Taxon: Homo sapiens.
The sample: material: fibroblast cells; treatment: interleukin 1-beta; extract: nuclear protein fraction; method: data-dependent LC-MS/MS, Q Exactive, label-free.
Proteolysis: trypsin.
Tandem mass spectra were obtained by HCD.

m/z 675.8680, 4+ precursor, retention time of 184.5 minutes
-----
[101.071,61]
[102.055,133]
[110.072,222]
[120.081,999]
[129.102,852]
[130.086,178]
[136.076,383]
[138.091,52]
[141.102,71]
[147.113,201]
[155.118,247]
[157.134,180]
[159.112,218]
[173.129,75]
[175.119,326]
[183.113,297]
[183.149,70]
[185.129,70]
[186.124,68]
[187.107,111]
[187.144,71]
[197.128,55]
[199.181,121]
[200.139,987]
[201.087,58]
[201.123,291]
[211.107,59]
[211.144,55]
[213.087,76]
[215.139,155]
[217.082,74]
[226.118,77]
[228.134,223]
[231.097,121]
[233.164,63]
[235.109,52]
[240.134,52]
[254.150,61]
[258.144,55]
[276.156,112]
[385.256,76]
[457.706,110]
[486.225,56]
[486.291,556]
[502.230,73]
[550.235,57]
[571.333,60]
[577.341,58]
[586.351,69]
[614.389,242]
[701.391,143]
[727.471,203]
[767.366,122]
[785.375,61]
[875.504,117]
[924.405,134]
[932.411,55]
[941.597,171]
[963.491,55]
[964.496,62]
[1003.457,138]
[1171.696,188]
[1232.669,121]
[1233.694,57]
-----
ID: NLEEQREIM[+15.9949]ALSVTETLIKPLEK - probable, 90%
Theoretical neutral mass: 2699.4415 Da | Species: Homo sapiens | Measured neutral mass: 2699.443 Da | Order not shown by the fragments: N1-L2, Q5-V13, T14-E15, T16-L17, P20-L21
Annotation: 147.113: y1; 276.156: y2; 486.291: y4; 614.389: y5; 727.471: y6; 941.597: y8; 1171.696: y10; 586.351: y10²⁺; 228.134: b2; 486.225: b4; 129.102: y1-H2O; 130.086: y1-NH3; 258.144: y2-H2O; 577.341: y10-H2O²⁺; 211.107: b2-NH3; 200.139: a2; 101.071: immonium Q; 102.055: immonium E